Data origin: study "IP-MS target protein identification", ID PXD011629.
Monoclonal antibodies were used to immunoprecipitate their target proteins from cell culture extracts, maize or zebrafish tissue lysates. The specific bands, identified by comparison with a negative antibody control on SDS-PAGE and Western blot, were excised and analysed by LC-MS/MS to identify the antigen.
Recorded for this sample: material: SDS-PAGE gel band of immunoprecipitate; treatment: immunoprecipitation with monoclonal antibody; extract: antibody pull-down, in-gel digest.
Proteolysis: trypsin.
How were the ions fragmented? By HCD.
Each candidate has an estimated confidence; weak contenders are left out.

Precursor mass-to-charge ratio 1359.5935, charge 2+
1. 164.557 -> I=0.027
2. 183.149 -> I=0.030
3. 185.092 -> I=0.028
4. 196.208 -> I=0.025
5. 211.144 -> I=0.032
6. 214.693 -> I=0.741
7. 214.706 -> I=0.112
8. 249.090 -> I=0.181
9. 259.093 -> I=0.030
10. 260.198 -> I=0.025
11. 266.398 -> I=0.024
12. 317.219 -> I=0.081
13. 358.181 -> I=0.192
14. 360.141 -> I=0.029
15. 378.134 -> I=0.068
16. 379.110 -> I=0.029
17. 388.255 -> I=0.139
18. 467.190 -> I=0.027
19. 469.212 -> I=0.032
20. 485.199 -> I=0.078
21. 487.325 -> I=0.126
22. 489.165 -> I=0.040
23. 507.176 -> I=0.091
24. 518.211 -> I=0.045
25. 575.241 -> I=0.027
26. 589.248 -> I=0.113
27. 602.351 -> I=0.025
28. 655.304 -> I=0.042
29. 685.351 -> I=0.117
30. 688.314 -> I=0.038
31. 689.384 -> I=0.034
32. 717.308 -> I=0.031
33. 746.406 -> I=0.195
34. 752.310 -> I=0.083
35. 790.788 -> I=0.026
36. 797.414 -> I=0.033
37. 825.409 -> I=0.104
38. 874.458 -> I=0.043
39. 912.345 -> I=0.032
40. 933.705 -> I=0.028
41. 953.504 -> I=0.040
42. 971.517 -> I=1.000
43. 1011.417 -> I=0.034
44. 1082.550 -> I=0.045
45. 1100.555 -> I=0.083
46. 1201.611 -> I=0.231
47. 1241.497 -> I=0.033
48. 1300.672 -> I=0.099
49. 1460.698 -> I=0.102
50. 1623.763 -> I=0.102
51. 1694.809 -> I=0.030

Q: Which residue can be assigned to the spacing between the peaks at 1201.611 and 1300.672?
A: The distance between the peaks is 99.061, which fits the residue mass of valine (V), 99.068.

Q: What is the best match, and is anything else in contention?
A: M[Oxidation]TEEPLM[Oxidation]C[Carbamidomethyl]AYC[Carbamidomethyl]VTEPGAGSDVAGIK
Match confidence: confident, 99%

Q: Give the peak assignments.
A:
- 260.198: y2
- 317.219: y3
- 388.255: y4
- 487.325: y5
- 602.351: y6
- 689.384: y7
- 746.406: y8
- 874.458: y10
- 971.517: y11
- 1100.555: y12
- 1201.611: y13
- 1300.672: y14
- 1460.698: y15
- 1623.763: y16
- 1694.809: y17
- 249.090: b2
- 378.134: b3
- 507.176: b4
- 717.308: b6
- 953.504: y11-H2O
- 1082.550: y12-H2O
- 185.092: b2-CH4SO
- 489.165: b4-H2O
- 183.149: int(PL-CO)
- 211.144: int(PL)
- 259.093: int(EE)
- 358.181: int(PLM[Oxidation])
- 360.141: int(TEE)
- 379.110: int(M[Oxidation]C[Carbamidomethyl]A)
- 485.199: int(PGAGSD)
- 518.211: int(PLM[Oxidation]C[Carbamidomethyl])
- 589.248: int(PLM[Oxidation]C[Carbamidomethyl]A)
- 752.310: int(PLM[Oxidation]C[Carbamidomethyl]AY)